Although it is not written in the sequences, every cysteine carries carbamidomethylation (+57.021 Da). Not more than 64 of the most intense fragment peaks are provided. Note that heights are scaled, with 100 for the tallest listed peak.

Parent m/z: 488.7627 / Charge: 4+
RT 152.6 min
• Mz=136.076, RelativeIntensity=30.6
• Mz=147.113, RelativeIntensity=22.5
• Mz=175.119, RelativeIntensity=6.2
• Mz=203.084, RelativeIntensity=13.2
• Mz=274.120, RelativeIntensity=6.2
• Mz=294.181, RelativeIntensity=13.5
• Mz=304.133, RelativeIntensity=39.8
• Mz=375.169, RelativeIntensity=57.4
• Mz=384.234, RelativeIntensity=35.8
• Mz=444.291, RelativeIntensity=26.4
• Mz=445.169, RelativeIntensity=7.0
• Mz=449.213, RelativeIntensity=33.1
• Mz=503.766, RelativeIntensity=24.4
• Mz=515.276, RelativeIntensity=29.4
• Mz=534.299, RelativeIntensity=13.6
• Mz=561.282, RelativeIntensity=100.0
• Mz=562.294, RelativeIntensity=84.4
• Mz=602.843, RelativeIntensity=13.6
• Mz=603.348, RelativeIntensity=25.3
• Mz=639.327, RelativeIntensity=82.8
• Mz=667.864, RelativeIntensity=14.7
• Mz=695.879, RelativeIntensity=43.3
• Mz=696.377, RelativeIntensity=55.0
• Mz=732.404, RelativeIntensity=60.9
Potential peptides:
* YRELLGVDAERVEGAFK	secure
Modified residues: none
Chemical formula: C87H138N24O27
Theoretical neutral mass: 1951.0163 Da
Precursor mass error: +2.7 ppm
Share of listed intensity explained: 56%
Bonds covered: 8 of 16
Taxon: Pseudomonas putida
Order not fixed by the main ion series: Y1-E3, A9-A15
Ions assigned:
561.282 → y10++
562.294 → b4
639.327 → y12++
732.404 → b6
449.213 → b3
136.076 → imm. Y
503.766 → y9++
147.113 → y1
534.299 → a4
294.181 → y2

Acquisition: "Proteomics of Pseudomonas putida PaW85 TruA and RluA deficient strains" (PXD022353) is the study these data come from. Material from Pseudomonas putida KT2440 was analysed. Protein cleavage by trypsin. Recorded on LTQ Orbitrap XL.